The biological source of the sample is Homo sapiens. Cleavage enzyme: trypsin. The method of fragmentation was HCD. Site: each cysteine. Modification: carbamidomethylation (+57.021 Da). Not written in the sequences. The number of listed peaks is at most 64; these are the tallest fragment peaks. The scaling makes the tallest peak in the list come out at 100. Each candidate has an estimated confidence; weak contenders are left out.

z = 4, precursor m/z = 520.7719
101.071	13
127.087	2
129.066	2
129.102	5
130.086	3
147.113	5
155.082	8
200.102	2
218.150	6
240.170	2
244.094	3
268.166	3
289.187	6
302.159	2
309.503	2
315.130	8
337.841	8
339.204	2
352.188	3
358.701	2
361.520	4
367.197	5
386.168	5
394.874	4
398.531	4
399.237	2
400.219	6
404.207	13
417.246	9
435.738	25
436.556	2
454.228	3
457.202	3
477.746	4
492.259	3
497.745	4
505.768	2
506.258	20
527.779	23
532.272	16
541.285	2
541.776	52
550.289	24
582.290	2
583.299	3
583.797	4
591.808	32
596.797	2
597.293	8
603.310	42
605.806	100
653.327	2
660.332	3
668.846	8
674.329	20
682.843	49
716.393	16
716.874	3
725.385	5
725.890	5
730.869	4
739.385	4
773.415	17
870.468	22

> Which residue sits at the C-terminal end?
K, that is, lysine.

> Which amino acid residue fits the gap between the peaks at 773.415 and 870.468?
The match is proline (P): gap 97.053, residue mass 97.053.

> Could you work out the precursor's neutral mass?
2079.058 Da; that is (m/z − 1.00728) times 4.

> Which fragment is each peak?
y1 +K	147.11
y2 +A	218.15
y3 +A	289.19
y4 +Q	417.25
y5 +D	532.27
y6 +A	603.31
y6(2+)	302.16
y7 +L	716.39
y7(2+)	358.70
y8 +G	773.42
y9 +P	870.47
y9(2+)	435.74
y16(3+)	550.29
b6	725.39
b8(2+) +TQ	477.75
b9(2+) +G	506.26
b9(3+)	337.84
b10(2+) +A	541.78
b10(3+)	361.52
b11(2+) +Q	605.81
b11(3+)	404.21
b12(3+) +P	436.56
b13(2+) +G	682.84
b14(2+) +L	739.39
y1-H2O	129.10
y1-NH3	130.09
y4-H2O	399.24
y4-NH3	400.22
b9-NH3(2+)	497.75
b11-H2O(2+)	596.80
b11-NH3(2+)	597.29
b13-NH3(2+)	674.33
b14-NH3(2+)	730.87
internal-PG-CO	127.09
internal-GA	129.07
internal-PG	155.08
internal-AQ	200.10
internal-DQ	244.09
internal-PGL	268.17
internal-ADQ	315.13
internal-PGLA	339.20
internal-ADQA	386.17
internal-PGLAD	454.23
internal-PGLADQ	582.29
Imm-Q	101.07

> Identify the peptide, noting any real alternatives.
TRSSRHTQGAQPGLADQAAK
Confidence: very high, 99%